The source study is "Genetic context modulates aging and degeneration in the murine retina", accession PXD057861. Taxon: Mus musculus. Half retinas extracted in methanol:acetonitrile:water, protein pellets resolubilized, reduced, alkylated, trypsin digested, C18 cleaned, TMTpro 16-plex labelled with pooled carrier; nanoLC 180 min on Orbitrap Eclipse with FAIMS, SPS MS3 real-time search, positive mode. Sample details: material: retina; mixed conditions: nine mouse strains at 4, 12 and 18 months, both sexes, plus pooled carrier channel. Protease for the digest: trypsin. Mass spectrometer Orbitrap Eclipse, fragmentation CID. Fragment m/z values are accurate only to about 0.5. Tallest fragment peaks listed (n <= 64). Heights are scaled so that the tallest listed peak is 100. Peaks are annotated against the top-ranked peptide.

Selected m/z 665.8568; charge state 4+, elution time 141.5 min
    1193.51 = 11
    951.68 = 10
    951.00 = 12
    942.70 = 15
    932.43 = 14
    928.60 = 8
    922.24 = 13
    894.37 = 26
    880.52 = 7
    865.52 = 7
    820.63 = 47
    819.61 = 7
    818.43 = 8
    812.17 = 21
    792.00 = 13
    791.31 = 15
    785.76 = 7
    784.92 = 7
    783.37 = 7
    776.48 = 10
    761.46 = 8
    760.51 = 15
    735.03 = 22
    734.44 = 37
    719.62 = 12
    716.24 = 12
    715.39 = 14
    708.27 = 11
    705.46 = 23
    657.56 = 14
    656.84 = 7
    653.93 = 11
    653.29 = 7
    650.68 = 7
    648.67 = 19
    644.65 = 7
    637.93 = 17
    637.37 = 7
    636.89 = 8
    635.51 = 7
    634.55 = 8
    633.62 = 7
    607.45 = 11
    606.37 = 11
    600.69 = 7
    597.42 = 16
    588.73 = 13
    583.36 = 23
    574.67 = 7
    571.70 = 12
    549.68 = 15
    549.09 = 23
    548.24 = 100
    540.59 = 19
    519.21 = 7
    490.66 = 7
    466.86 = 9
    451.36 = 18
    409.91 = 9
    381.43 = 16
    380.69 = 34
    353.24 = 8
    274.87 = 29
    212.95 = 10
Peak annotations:
  274.87 y2++
  353.24 b4++
  380.69 y4++
  451.36 y1
  548.24 y2
  549.09 y2 isotope
  606.37 b3
  636.89 b9-H2O++
  705.46 b4
  719.62 b10++
  734.44 y10++
  760.51 y4
  761.46 y4 isotope
  784.92 b11++
  791.31 y11++
  818.43 b5
  820.63 b12++
  922.24 y13++
  932.43 b6
  951.00 b14++
Interpretation: (+304.21)-DSVVLNFNPFMAFNPDPK(+304.21), 0.99
Mods: a TMTpro tag on the N-terminus and a TMTpro tag on K18
Precursor error: +0.6 ppm
Share of listed intensity explained: 47%
Stretches of unproven order: D1-V3, P9-F10, F13-N14, P15-D16